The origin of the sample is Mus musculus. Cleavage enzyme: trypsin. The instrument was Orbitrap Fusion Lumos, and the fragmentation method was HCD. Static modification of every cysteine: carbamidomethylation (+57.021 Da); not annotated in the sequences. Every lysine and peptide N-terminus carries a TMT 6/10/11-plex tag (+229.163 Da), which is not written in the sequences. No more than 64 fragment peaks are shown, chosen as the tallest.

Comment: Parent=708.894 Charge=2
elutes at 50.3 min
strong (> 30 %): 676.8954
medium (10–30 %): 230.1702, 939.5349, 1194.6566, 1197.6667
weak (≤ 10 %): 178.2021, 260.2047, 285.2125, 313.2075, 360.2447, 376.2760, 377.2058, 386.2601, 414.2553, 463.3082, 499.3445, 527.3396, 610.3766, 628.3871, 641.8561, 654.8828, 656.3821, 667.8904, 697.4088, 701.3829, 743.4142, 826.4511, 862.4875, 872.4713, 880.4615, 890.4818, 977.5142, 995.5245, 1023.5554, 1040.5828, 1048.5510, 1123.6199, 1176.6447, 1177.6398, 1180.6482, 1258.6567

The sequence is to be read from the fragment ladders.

Precursor m/z = 708.894, charge = 2+, neutral mass = 1415.773 Da.

Reading from the C-terminal end, the y series starts at water plus a proton (19.018):
y1 376.2760: +357.2582 = K(+229.16)
y2 463.3082: +87.0322 = S
y3 610.3766: +147.0684 = F
y4 697.4088: +87.0322 = S
y5 826.4511: +129.0423 = E
y6 939.5349: +113.0838 = L/I
y7 1040.5828: +101.0479 = T
From: last y ion; to: whole peptide (MH+); difference: 376.20 = M(+15.99) with the terminal +229.16

Peptide match M(+15.99)TLESFSK; calc. mass 1415.774 Da. The ladders do not distinguish L from I.

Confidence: 99%
What each peak is: 230.1702 is intact tag, 376.2760 is y1, 377.2058 is b1, 414.2553 is b2-CH4SO, 463.3082 is y2, 527.3396 is b3-CH4SO, 610.3766 is y3, 656.3821 is b4-CH4SO, 676.8954 is parent-CH4SO++, 697.4088 is y4, 743.4142 is b5-CH4SO, 826.4511 is y5, 890.4818 is b6-CH4SO, 939.5349 is y6, 977.5142 is b7-CH4SO, 1023.5554 is y7-NH3, 1040.5828 is y7